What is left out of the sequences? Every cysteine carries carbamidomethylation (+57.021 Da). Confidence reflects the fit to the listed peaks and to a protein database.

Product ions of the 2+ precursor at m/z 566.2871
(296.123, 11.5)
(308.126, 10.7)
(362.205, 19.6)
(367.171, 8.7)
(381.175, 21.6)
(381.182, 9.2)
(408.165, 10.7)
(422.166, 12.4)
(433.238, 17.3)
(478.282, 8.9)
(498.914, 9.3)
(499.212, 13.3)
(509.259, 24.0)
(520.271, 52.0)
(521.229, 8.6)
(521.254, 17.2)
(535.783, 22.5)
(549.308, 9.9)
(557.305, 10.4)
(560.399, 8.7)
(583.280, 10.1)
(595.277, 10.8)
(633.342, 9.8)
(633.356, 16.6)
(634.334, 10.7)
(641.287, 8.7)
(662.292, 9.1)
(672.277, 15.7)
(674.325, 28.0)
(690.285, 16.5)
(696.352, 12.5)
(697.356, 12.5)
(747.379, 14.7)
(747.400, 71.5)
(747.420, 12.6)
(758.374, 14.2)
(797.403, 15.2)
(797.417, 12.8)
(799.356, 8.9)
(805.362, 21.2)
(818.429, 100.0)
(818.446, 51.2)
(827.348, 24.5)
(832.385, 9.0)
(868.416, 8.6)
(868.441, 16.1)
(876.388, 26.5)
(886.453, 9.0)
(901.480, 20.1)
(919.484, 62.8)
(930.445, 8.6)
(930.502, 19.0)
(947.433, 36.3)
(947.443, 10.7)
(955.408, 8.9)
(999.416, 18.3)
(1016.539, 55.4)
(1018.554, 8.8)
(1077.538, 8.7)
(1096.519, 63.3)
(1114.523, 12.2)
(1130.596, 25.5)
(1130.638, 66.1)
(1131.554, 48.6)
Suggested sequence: N(deam)PTANISASQK
Reliability: 95%
PTMs: deamidation on N1
Mass error: +2.5 ppm
Explained intensity: 33%
Bonds covered: 8 of 10
Residues the ladder does not order: S9-K11
Interpreted peaks: 818.429 -> y8, 747.400 -> y7, 919.484 -> y9, 1016.539 -> y10, 520.271 -> y5, 901.480 -> y9-H2O, 362.205 -> y3, 433.238 -> y4, 633.356 -> y6, 499.212 -> b5, 296.123 -> b3-H2O, 595.277 -> b6-NH3

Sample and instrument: In terms of species, the sample is from Chryseobacterium nematophagum. Sample details: material: culture supernatant (secreted proteins); genotype: wild type; time: overnight culture; extract: TCA precipitation. The digesting enzyme was trypsin. Data were collected on timsTOF HT.